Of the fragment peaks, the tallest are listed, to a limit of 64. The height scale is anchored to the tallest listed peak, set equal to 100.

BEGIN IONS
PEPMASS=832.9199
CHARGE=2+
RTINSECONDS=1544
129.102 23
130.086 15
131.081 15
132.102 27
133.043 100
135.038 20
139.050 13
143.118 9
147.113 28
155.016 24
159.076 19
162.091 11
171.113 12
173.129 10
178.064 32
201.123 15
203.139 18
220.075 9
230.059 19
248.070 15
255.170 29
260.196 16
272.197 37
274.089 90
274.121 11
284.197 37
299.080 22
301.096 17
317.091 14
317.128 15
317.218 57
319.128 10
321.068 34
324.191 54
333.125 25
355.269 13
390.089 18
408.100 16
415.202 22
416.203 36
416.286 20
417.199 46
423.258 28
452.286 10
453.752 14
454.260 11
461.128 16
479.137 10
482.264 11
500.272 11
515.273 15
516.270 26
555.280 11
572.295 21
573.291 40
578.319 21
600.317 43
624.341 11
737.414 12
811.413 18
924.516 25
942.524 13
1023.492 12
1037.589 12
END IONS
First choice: LGLVNSGLTSIC[Carbamidomethyl]C[Carbamidomethyl]SAL
How sure: moderate, 80%
Other possibilities: n/a
Fragment annotation: 133.043 is immonium C(cam) | 284.197 is b3 | 132.102 is y1 | 924.516 is b10-H2O | 203.139 is y2 | 942.524 is b10 | 171.113 is b2 | 737.414 is b8-NH3 | 1037.589 is b11-H2O | 143.118 is a2

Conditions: Sample from Mus musculus. Proteins were cut into peptides with trypsin. Fragmentation was carried out by HCD, with Q Exactive HF as the instrument.